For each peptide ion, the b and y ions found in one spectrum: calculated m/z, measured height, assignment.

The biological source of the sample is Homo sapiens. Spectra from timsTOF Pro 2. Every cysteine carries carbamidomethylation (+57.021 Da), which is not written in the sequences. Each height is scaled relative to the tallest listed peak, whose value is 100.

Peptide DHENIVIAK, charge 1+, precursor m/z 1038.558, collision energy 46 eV
mz: 253.093, int: 77 <b2>
mz: 496.179, int: 46 <b4>
mz: 609.263, int: 56 <b5>
mz: 708.331, int: 100 <b6>
mz: 821.415, int: 93 <b7>
mz: 892.452, int: 69 <b8>

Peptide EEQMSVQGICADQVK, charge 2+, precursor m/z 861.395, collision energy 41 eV
mz: 374.240, int: 62 <y3>
mz: 387.151, int: 100 <b3>
mz: 560.304, int: 75 <y5>
mz: 605.224, int: 87 <b5>
mz: 720.334, int: 61 <y6>
mz: 833.419, int: 46 <y7>
mz: 890.440, int: 60 <y8>
mz: 1018.499, int: 23 <y9>
mz: 1204.599, int: 47 <y11>

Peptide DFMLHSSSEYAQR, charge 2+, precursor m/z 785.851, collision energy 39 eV
mz: 263.103, int: 40 <b2>
mz: 394.143, int: 59 <b3>
mz: 507.227, int: 98 <b4>
mz: 537.278, int: 50 <y4>
mz: 644.286, int: 11 <b5>
mz: 666.321, int: 19 <y5>
mz: 731.318, int: 47 <b6>
mz: 753.353, int: 49 <y6>
mz: 840.385, int: 100 <y7>
mz: 927.417, int: 30 <y8>
mz: 1034.425, int: 31 <b9>
mz: 1064.476, int: 52 <y9>
mz: 1177.560, int: 38 <y10>
mz: 1308.600, int: 40 <y11>

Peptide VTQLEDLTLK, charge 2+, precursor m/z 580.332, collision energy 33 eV
mz: 329.182, int: 3 <b3>
mz: 361.245, int: 30 <y3>
mz: 474.329, int: 26 <y4>
mz: 589.356, int: 38 <y5>
mz: 718.398, int: 33 <y6>
mz: 831.482, int: 100 <y7>
mz: 900.467, int: 17 <b8>
mz: 959.541, int: 50 <y8>
mz: 1060.589, int: 19 <y9>

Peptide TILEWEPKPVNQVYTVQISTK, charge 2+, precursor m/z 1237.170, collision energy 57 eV
mz: 448.277, int: 29 <y4>
mz: 457.266, int: 54 <b4>
mz: 576.335, int: 32 <y5>
mz: 643.345, int: 51 <b5>
mz: 675.404, int: 42 <y6>
mz: 772.388, int: 100 <b6>
mz: 776.451, int: 56 <y7>
mz: 939.515, int: 62 <y8>
mz: 1038.583, int: 37 <y9>
mz: 1701.953, int: 19 <y15>

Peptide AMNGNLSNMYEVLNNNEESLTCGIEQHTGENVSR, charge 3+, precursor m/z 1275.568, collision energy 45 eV
mz: 488.192, int: 65 <b5>
mz: 514.249, int: 75 <y9 2+>
mz: 601.276, int: 64 <b6>
mz: 604.305, int: 64 <y5>
mz: 794.363, int: 100 <y14 2+>
mz: 802.351, int: 35 <b8>
mz: 958.942, int: 86 <y17 2+>
mz: 1194.528, int: 10 <y21 2+>
mz: 1225.498, int: 65 <b11>

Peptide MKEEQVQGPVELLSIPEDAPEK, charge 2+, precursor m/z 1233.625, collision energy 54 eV
mz: 745.355, int: 84 <b6>
mz: 785.368, int: 73 <y7>
mz: 898.452, int: 65 <y8>
mz: 985.484, int: 100 <y9>
mz: 1536.816, int: 91 <y14>